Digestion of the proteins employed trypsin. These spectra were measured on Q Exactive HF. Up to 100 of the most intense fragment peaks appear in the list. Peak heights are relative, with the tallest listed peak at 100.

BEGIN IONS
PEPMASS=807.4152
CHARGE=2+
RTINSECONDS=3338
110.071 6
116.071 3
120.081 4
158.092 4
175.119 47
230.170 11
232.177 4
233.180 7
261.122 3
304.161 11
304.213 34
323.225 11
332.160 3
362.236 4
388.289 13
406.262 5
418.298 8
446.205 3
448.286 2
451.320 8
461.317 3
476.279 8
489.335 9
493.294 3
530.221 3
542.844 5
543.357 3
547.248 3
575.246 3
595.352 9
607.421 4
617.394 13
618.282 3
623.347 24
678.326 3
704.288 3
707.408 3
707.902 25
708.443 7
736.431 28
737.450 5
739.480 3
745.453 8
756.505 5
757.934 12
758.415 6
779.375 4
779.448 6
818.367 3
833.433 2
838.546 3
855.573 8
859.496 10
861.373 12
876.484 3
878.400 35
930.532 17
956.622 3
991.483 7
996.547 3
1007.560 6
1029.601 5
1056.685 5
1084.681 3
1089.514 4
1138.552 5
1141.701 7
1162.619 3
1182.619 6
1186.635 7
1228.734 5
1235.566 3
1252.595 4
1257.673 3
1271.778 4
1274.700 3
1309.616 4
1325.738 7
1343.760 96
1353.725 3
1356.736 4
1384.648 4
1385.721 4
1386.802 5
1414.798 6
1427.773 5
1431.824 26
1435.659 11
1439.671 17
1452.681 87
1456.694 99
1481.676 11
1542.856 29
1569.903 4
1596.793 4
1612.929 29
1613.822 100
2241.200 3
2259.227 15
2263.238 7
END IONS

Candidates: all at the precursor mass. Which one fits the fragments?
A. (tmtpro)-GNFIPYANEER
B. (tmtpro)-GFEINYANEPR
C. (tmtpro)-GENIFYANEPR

The answer is A. Number of matched b and y ions: 13 for A, 3 for B and 3 for C.

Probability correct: 99%
Peak labels: 120.081 Imm-F; 158.092 y1-NH3; 175.119 y1; 304.161 y2; 362.236 b1; 448.286 a2; 476.279 b2; 530.221 y4-NH3; 547.248 y4; 595.352 a3; 618.282 y5; 623.347 b3; 736.431 b4; 861.373 y7-NH3; 878.400 y7; 991.483 y8; 996.547 b6; 1138.552 y9; 1235.566 y10-NH3; 1252.595 y10; 1613.822 prec